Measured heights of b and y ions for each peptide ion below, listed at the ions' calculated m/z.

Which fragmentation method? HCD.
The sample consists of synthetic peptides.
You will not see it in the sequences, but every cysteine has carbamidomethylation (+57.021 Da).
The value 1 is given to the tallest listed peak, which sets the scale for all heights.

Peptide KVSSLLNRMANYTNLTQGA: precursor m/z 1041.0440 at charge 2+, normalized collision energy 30
[
147.076|0.05 (y2);
228.171|0.12 (b2);
275.135|0.45 (y3);
315.203|0.08 (b3);
376.183|0.40 (y4);
402.235|0.05 (b4);
489.267|0.10 (y5);
515.319|0.12 (b5);
603.310|0.10 (y6);
607.837|0.08 (b11(2+));
628.403|0.12 (b6);
689.369|0.12 (b12(2+));
704.357|0.05 (y7);
739.893|0.30 (b13(2+));
796.914|1.00 (b14(2+));
853.456|0.92 (b15(2+));
898.547|0.12 (b8);
903.980|0.75 (b16(2+));
968.009|0.52 (b17(2+));
996.520|0.25 (b18(2+));
1029.587|0.15 (b9);
1100.625|0.22 (b10);
1214.667|0.22 (b11);
1377.731|0.20 (b12);
1453.685|0.05 (y13);
1478.778|0.10 (b13)
]

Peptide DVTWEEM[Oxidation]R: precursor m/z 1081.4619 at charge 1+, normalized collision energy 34
[
175.119|1.00 (y1);
215.103|0.10 (b2);
322.154|0.29 (y2);
451.197|0.16 (y3);
502.230|0.20 (b4);
631.272|0.27 (b5);
760.315|0.27 (b6);
966.435|0.20 (y7)
]

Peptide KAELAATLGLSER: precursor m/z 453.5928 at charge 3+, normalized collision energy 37
[
175.119|0.22 (y1);
200.139|0.03 (b2);
304.162|0.04 (y2);
329.182|0.04 (b3);
391.194|0.32 (y3);
442.266|0.07 (b4);
504.278|0.16 (y4);
513.303|0.15 (b5);
561.299|1.00 (y5);
584.340|0.14 (b6);
674.383|0.16 (y6);
685.388|0.11 (b7);
775.431|0.03 (y7)
]